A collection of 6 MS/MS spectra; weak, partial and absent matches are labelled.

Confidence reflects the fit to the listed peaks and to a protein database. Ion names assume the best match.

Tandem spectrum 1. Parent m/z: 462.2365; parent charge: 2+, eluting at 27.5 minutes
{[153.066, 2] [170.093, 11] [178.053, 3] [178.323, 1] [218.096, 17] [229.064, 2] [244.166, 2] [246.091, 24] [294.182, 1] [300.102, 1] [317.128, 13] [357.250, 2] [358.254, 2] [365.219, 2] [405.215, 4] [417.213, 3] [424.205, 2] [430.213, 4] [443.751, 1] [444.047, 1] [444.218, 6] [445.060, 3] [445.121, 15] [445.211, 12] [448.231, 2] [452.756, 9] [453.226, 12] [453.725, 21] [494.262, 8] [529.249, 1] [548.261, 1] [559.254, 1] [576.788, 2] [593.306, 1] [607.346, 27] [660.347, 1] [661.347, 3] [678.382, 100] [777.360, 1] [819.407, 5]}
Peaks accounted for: y2 294.18, y3 365.22, y4 494.26, y5 607.35, y6 678.38, y7++ 405.22, b2 246.09, b3 317.13, b4 430.21, b5 559.25, b7 777.36, b2-NH3 229.06, b3-NH3 300.10, a2 218.10, precursor-NH3++ 453.73, int(MALE) 445.21
Potential peptides:
* NMALEAFK: near certain, 99%
Intensity explained: 72% | Precursor neutral mass: 922.458 Da

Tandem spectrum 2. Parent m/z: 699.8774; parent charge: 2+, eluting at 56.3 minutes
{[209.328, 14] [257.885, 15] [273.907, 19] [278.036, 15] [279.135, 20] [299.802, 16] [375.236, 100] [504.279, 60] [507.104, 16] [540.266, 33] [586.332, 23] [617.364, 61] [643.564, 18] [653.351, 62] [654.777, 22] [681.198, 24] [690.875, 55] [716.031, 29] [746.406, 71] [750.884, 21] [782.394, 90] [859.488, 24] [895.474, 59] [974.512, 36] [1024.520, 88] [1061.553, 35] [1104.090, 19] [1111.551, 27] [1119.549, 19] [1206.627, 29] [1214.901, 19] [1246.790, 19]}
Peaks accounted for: y3 375.24, y4 504.28, y5 617.36, y6 746.41, y7 859.49, y8 974.51, y9 1061.55, b5 540.27, b6 653.35, b7 782.39, b8 895.47, b9 1024.52, b10 1111.55, b11-H2O 1206.63, precursor-H2O++ 690.88
Potential peptides:
* [-17.0265]-QLLSDLELESLR: near certain, 99%
Intensity explained: 72% | Precursor neutral mass: 1397.740 Da

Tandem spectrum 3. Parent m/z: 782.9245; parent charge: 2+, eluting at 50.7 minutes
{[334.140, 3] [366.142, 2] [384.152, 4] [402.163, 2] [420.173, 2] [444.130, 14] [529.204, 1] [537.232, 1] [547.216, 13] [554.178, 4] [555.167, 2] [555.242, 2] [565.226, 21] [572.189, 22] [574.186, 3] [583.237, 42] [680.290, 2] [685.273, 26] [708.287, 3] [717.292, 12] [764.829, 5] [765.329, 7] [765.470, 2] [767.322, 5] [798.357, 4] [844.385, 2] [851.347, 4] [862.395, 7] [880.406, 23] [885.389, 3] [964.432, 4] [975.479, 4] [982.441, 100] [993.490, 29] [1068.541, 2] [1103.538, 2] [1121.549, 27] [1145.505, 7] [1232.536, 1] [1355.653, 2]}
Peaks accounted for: y10 1068.54, y8-H2O 880.41, y9-H2O 993.49
Potential peptides:
* GVNILGIDSVFTAMK: toss-up, 60%
* anything else: toss-up, 40%
Precursor neutral mass: 1563.834 Da

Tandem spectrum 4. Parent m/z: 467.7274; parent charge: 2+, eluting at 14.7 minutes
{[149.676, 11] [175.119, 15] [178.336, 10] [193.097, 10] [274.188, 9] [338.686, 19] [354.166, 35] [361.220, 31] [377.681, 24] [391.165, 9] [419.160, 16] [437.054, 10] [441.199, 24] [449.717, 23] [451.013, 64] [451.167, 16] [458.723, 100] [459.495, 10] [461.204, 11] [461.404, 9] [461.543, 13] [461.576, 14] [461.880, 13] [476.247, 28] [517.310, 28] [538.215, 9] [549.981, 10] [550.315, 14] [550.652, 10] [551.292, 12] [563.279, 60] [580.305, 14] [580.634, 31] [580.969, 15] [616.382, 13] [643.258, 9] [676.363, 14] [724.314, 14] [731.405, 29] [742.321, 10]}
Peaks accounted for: y1 175.12, y2 274.19, y3 361.22, y4 476.25, y5 563.28, y6 676.36, y6++ 338.69, b3-H2O 354.17, b4-H2O 441.20, b6-H2O 643.26, b7-H2O 742.32, precursor-H2O++ 458.72
Potential peptides:
* EEISDSVR: near certain, 99%
Intensity explained: 43% | Precursor neutral mass: 933.440 Da

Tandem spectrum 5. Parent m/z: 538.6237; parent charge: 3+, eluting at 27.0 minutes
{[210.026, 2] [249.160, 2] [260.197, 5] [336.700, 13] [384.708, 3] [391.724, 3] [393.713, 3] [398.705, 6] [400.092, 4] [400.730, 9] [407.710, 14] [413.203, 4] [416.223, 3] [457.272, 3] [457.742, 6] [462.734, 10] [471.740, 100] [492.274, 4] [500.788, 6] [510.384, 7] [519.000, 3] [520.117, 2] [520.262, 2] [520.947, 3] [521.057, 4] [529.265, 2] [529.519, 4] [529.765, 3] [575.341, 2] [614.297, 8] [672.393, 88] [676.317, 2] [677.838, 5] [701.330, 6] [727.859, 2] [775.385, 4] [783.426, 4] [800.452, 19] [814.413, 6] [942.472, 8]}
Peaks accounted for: y2 260.20, y5 575.34, y6 672.39, y6++ 336.70, y7 800.45, y7++ 400.73, y8++ 457.27, y9++ 500.79, b5 614.30, b6 701.33, b7 814.41, b7++ 407.71, b8 942.47, b8++ 471.74, b9++ 520.26, b12++ 677.84, y7-NH3 783.43, y7-H2O++ 391.72, y9-NH3++ 492.27, b7-H2O++ 398.71, b8-H2O++ 462.73, int(EPVS) 413.20
Potential peptides:
* C[+57.0215]KEPVSLQPSLDIK: very likely, 90%
Intensity explained: 85% | Precursor neutral mass: 1612.849 Da

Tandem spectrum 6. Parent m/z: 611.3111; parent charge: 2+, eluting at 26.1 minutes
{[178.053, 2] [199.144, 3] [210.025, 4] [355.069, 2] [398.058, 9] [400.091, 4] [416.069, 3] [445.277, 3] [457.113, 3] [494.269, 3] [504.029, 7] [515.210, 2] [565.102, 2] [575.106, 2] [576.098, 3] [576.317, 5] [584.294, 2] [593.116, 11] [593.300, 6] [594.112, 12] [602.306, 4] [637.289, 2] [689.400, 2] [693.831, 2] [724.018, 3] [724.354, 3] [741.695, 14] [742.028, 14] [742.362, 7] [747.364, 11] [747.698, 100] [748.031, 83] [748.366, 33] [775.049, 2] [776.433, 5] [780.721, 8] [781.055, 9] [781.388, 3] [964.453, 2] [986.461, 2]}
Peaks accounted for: y4 445.28, y5 576.32, y6 689.40, y7 776.43, y9-H2O++ 494.27, b5-H2O 515.21, b9-H2O 986.46, precursor-H2O++ 602.31
Potential peptides:
* ESTQSLMNIAK: very likely, 90%
Intensity explained: 7% | Precursor neutral mass: 1220.608 Da

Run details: The sample derives from Staphylococcus aureus. Activity-based protein profiling was used to find active retaining glycosidases in methicillin-resistant Staphylococcus aureus as possible drug targets. Live USA300 JE2 cells were labelled with a cocktail of three biotinylated glycosidase probes or with DMSO vehicle, in three biological replicates, and the probe-bound proteins were enriched on streptavidin and identified by LC-MS/MS. Candidate enzymes were then tested by CRISPRi silencing for growth, biofilm formation and virulence. Experimental condition: strain: USA300 JE2; material: cells; medium: tryptic soy agar with 100 mM MgCl2; time: 24 h growth; extract: streptavidin enrichment of probe-labelled proteins. Digestion enzyme: trypsin. Setup: LTQ Orbitrap, CID.